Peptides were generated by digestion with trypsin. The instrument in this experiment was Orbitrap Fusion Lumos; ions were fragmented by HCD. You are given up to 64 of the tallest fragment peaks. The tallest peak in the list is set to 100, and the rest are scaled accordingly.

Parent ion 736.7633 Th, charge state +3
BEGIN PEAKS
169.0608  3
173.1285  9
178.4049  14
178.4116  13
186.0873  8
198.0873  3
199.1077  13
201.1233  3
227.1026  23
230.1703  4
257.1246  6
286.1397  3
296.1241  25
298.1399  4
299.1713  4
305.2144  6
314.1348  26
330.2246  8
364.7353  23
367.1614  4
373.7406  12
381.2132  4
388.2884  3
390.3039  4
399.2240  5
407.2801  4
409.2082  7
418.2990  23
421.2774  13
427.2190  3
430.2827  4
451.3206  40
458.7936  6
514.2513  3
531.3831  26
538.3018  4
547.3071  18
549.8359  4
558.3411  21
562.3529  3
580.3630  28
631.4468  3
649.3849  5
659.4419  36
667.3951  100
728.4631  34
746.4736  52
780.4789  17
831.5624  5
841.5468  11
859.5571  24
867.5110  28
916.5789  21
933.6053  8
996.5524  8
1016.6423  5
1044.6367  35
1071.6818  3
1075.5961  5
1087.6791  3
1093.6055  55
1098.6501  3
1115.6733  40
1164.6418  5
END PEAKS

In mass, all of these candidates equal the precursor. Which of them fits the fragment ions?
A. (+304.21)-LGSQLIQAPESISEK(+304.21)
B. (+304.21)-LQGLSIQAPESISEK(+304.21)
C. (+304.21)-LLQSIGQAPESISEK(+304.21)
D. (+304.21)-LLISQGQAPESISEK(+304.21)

(+304.21)-LLQSIGQAPESISEK(+304.21), candidate C. Tally of matched b and y ions: 14 for A, 13 for B, 17 for C and 15 for D.

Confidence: near certain, 99%
Assignments: 173.1285 (internal SI-CO) | 186.0873 (internal GQ) | 199.1077 (internal PE-CO) | 201.1233 (internal SI) | 227.1026 (internal PE) | 257.1246 (internal GQA) | 296.1241 (internal PES-H2O) | 298.1399 (internal APE) | 299.1713 (internal IGQ) | 305.2144 (tag ion) | 314.1348 (internal PES) | 390.3039 (a1) | 418.2990 (b1) | 427.2190 (internal PESI) | 451.3206 (y1) | 514.2513 (internal PESIS) | 531.3831 (b2) | 538.3018 (y7-H2O++) | 547.3071 (y7++) | 562.3529 (y2-H2O) | 580.3630 (y2) | 631.4468 (a3) | 649.3849 (y3-H2O) | 659.4419 (b3) | 667.3951 (y3) | 728.4631 (b4-H2O) | 746.4736 (b4) | 780.4789 (y4) | 831.5624 (a5) | 841.5468 (b5-H2O) | 859.5571 (b5) | 867.5110 (y5) | 916.5789 (b6) | 996.5524 (y6) | 1016.6423 (a7) | 1044.6367 (b7) | 1075.5961 (y7-H2O) | 1087.6791 (a8) | 1093.6055 (y7) | 1098.6501 (b8-NH3) | 1115.6733 (b8) | 1164.6418 (y8)